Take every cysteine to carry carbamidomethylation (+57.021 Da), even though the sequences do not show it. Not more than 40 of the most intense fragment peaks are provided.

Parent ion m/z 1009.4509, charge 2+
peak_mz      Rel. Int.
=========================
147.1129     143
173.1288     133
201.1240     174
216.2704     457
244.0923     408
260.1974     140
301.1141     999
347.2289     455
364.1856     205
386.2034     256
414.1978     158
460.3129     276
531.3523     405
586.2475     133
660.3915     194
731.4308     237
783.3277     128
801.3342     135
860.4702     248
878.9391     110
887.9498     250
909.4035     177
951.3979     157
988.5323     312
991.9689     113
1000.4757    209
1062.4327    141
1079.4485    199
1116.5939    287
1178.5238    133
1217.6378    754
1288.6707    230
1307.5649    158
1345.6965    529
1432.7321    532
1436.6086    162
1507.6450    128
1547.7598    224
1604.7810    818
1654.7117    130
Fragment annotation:
  147.1129 y1 +K
  951.3979 y8
  1079.4485 y9 +Q
  1178.5238 y10 +V
  1307.5649 y11 +E
  1436.6086 y12 +E
  1507.6450 y13 +A
  1654.7117 y14 +F
  201.1240 b2 +TV
  364.1856 b3 +Y
  1062.4327 y9-NH3
  173.1288 a2
Call: TVYFAEEVQCEGSSFHK
Estimated confidence: secure, 99%
PTMs: only the fixed ones
Precursor mass error: -0.7 ppm
Share of listed intensity explained: 17%
Bonds covered: 9 of 16
Taxon: Bos taurus
Measured neutral mass: 2016.887 Da
Order not shown by the fragments: T1-V2, C10-H16
Apparently also in the isolation window: DQGLGDSGATQQEAEALSLK, 2+, precursor 1009.49. Ions: b2 244.0923, y2 260.1974, b3 301.1141, y3 347.2289, b4 414.1978, y4 460.3129, y5 531.3523, b6 586.2475, y6 660.3915, y7 731.4308, b9 801.3342, y8 860.4702, y9 988.5323, y10 1116.5939, y11 1217.6378, y12 1288.6707, y13 1345.6965, y14 1432.7321, y15 1547.7598, y16 1604.7810

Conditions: This one is from Bos taurus. Sample conditions: material: testes parenchyma. The proteins underwent trypsin digestion. How were the spectra acquired? On Q Exactive, using HCD.